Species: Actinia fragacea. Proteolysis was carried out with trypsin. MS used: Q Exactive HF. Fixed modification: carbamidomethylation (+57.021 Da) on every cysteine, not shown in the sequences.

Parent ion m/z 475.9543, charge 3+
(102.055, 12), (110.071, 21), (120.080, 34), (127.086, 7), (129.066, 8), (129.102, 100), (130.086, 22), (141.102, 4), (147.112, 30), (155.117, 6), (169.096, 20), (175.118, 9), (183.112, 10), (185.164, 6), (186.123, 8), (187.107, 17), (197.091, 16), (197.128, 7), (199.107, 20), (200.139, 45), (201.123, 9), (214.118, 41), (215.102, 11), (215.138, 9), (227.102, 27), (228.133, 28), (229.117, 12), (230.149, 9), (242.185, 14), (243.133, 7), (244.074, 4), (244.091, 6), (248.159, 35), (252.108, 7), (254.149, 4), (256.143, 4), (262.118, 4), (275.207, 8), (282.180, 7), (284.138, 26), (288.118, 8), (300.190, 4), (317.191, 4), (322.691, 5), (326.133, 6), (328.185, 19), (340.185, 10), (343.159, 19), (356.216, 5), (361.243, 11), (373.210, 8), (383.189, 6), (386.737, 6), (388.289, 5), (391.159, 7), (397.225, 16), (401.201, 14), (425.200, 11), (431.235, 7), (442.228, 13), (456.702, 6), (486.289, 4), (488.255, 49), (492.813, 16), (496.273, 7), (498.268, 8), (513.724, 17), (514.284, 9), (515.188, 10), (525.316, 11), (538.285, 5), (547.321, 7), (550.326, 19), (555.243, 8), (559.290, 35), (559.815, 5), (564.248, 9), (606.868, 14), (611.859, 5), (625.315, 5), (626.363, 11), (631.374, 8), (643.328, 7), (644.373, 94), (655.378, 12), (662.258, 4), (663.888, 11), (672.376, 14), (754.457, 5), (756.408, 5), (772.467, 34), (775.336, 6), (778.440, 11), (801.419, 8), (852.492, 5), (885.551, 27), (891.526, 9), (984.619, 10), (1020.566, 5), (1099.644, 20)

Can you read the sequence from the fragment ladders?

Precursor m/z 475.9543, charge 3+, neutral mass 1424.841 Da.

From the C-terminus, the y series, with water plus one proton (19.018) as its origin:
y1 147.112: +128.094 = K
y2 248.159: +101.047 = T
y3 361.243: +113.084 = L/I
y4 547.321: +186.078 = W
y5 644.373: +97.052 = P
y6 772.467: +128.094 = K
y7 885.551: +113.084 = L/I
y8 984.619: +99.068 = V
y9 1099.644: +115.025 = D
What is left from the last y ion to MH+: 326.20 = an unread stretch

b series (read from the N-terminus; start 1.007, a proton):
b2 214.118: +213.111 = a gap consistent with G + R, or N + V
b4 442.228: +228.110 = a gap consistent with D + L/I, or E + V, or M + P

b 214.118 plus y 1099.644 differs from the neutral mass plus two protons by 113.09 = L/I

From these steps alone: [213.111]LDVLKPWLTK. Leu and Ile weigh the same, so both are written L.

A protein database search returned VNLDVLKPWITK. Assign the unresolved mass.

- VN: calculated 213.111, observed 213.111
Peptide mass: 1424.839 Da (calculated).

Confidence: secure, 99%
Peak assignments: 129.102: y(1)-H2O, 130.086: y(1)-NH3, 147.112: y(1), 186.123: a(2), 197.091: b(2)-NH3, 214.118: b(2), 230.149: y(2)-H2O, 248.159: y(2), 322.691: y(5) 2+, 328.185: internal LDV, 343.159: internal NLD, 361.243: y(3), 386.737: y(6) 2+, 397.225: internal PWI, 425.200: b(4)-NH3, 442.228: b(4), 492.813: y(8) 2+, 498.268: internal PWIT, 525.316: internal LKPW, 547.321: y(4), 550.326: y(9) 2+, 606.868: y(10) 2+, 626.363: y(5)-H2O, 644.373: y(5), 655.378: y(11)-NH3 2+, 663.888: y(11) 2+, 754.457: y(6)-H2O, 772.467: y(6), 885.551: y(7), 984.619: y(8), 1099.644: y(9)